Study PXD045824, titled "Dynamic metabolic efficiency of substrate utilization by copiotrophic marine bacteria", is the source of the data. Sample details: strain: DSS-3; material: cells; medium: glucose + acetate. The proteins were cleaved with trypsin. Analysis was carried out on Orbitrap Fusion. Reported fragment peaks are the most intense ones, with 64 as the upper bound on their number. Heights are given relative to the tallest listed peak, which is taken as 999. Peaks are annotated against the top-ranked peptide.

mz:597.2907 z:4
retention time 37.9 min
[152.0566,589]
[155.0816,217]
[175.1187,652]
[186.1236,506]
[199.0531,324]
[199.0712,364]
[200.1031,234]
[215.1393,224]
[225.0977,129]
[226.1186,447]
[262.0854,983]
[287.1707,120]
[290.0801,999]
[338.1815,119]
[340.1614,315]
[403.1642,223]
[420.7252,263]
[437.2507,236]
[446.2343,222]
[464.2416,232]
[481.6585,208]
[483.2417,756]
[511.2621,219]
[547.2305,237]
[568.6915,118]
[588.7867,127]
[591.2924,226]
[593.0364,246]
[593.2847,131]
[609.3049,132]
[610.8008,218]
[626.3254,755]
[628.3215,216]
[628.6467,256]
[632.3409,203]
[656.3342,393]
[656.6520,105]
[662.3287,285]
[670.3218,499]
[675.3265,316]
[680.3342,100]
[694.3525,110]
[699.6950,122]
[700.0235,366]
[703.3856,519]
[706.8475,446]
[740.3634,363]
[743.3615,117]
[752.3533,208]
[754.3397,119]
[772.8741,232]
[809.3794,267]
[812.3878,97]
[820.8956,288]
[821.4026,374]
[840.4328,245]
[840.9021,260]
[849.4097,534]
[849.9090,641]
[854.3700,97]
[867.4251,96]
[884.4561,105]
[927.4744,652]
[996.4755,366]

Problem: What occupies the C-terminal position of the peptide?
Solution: Arginine, R.

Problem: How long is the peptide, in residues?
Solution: 22 residues in total.

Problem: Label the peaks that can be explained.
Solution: 175.1187 = y1, 632.3409 = y5, 703.3856 = y6, 840.4328 = y7, 420.7252 = y7++, 927.4744 = y8, 464.2416 = y8++, 656.3342 = y12++, 706.8475 = y13++, 820.8956 = y15++, 849.4097 = y16++, 609.3049 = y17+++, 628.3215 = y18+++, 699.6950 = y20+++, 290.0801 = b2, 403.1642 = b3, 812.3878 = y15-NH3++, 840.9021 = y16-NH3++, 262.0854 = a2, 593.0364 = precursor-NH3++++, 287.1707 = TGK internal, 593.2847 = precursor-NH3++++ iso1, 821.4026 = y15++ iso1, 849.9090 = y16++ iso1

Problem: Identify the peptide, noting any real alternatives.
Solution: C(+57.02)ELTGKGPMTGNNVSHANNKTR
Confidence: 0.99

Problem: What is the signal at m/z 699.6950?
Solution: m/z 699.6950 = y20+++; the last 20 residues (LTGKGPMTGNNVSHANNKTR), charge 3+.